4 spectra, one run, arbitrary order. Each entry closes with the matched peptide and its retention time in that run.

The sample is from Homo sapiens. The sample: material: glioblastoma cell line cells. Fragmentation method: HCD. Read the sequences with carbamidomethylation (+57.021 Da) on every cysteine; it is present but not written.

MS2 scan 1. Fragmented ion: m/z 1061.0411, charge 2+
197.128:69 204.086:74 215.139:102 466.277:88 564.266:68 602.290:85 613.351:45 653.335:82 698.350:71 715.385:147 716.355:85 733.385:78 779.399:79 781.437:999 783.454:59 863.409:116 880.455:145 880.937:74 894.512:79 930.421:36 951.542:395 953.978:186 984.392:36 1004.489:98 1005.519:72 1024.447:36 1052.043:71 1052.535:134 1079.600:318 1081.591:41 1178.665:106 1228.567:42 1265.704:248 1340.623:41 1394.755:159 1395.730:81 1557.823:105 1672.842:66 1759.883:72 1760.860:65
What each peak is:
y3+ +RYK 466.277
y4+ +F 613.351
y6+ +PA 781.437
y7+ +L 894.512
y8+ +G 951.542
y9+ +Q 1079.600
y10+ +V 1178.665
y11+ +S 1265.704
y12+ +E 1394.755
y13+ +Y 1557.823
y13++ 779.399
y14+ +D 1672.842
y15+ +S 1759.883
y16++ +F 953.978
y17++ +T 1004.489
b2+ +IT 215.139
b5+ +FSD 564.266
b12+ 1340.623
b2-H2O+ 197.128
b9-H2O+ 1024.447
precursor-H2O++ 1052.043
precursor-NH3++ 1052.535
Hits: {"ITFSDYESVQGLPAFRYK": "99%"}
RT (min): 146.1

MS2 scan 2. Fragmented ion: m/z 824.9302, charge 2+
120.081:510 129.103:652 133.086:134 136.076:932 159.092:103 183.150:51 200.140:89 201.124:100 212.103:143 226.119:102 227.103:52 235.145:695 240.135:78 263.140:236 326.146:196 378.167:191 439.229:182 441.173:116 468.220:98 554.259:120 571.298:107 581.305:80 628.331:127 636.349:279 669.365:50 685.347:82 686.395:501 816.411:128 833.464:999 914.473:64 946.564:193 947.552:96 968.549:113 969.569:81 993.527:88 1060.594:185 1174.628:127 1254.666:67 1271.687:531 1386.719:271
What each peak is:
y6+ 686.395
y7+ +F 833.464
y9+ +NI 1060.594
y10+ +N 1174.628
y11+ +P 1271.687
y11++ 636.349
y12+ +D 1386.719
b2+ +YV 263.140
b3+ +D 378.167
y6-NH3+ 669.365
y11-NH3+ 1254.666
y12-NH3++ 685.347
a2+ 235.145
precursor-NH3++ 816.411
int PN 212.103
int PNN 326.146
int PNNI 439.229
int DPNN 441.173
F immonium 120.081
Y immonium 136.076
Hits: {"YVDPNNIFGNRNLL": "99%"}
RT (min): 153.2

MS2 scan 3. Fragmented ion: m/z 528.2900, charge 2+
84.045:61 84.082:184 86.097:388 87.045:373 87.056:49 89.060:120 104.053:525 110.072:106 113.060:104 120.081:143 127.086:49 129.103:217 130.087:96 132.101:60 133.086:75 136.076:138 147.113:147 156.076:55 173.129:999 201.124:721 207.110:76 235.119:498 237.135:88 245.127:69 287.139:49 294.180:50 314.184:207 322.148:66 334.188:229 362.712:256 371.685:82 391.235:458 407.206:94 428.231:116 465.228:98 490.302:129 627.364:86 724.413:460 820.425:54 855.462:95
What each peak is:
y1+ +K 147.113
y2+ +F 294.180
y3+ +P 391.235
y4+ +V 490.302
y5+ +H 627.364
y5++ 314.184
y6+ +P 724.413
y6++ 362.712
y7+ +M 855.462
y7++ 428.231
b2+ +SL 201.124
y1-H2O+ 129.103
y1-NH3+ 130.087
a2+ 173.129
int PH 235.119
int HV 237.135
int PF 245.127
int PHV 334.188
int MPHV 465.228
K-NH3 immonium 84.082
L/I immonium 86.097
M immonium 104.053
H immonium 110.072
F immonium 120.081
Hits: {"SLMPHVPFK": "99%"}
RT (min): 113.0

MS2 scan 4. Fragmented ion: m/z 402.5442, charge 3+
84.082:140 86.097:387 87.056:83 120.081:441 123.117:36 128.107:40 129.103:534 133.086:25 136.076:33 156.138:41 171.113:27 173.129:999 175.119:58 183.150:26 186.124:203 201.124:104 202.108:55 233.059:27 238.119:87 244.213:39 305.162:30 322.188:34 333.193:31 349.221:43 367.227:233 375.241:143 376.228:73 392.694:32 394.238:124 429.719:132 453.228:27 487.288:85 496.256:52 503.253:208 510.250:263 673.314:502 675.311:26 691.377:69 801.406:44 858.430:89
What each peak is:
y1+ +R 175.119
y2+ +F 322.188
y3+ +M 453.228
y4+ +G 510.250
y5+ +Y 673.314
y6+ +K 801.406
y7+ +G 858.430
y7++ 429.719
y8++ +F 503.253
b2+ +SL 201.124
y2-NH3+ 305.162
y6-NH3++ 392.694
a2+ 173.129
int GK 186.124
int FGK 333.193
int FGKY 496.256
K-NH3 immonium 84.082
L/I immonium 86.097
F immonium 120.081
Y immonium 136.076
Hits: {"SLFGKYGMFR": "99%"}
RT (min): 130.2